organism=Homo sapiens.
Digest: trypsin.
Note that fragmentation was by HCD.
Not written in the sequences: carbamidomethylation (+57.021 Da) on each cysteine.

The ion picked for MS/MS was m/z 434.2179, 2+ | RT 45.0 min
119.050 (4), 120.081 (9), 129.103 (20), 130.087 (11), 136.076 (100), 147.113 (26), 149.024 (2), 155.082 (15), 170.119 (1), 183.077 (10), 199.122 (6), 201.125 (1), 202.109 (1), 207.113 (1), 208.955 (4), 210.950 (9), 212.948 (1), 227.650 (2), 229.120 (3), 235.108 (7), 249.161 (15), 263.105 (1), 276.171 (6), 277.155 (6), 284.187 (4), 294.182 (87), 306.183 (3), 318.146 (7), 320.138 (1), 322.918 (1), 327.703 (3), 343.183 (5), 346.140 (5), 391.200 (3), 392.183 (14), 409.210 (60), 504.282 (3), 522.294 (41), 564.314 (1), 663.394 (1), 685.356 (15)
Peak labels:
y1 +K: 147.11
y2 +F: 294.18
y3 +D: 409.21
y4 +L: 522.29
y5 +Y: 685.36
y5++: 343.18
b2 +(-17.03)-QA: 183.08
b3 +Y: 346.14
y1-H2O: 129.10
y1-NH3: 130.09
y2-H2O: 276.17
y2-NH3: 277.16
y3-H2O: 391.20
y3-NH3: 392.18
y4-H2O: 504.28
a2: 155.08
a3: 318.15
int(LD-CO): 201.13
int(AY-CO): 207.11
int(LD): 229.12
int(AY): 235.11
int(DF): 263.11
imm F: 120.08
imm Y: 136.08
Best candidate: (-17.03)-QAYLDFK
Probability correct: 99%
Modified residues: cyclisation to pyroglutamate on the N-terminus | Molecular formula: C42H58N8O12 | Calculated mass: 866.4174 Da | Mass error: +4.4 ppm | Explained intensity: 88% | Bond coverage: 5 of 6 | Neutral mass: 866.421 Da | Order not shown by the fragments: Q1-A2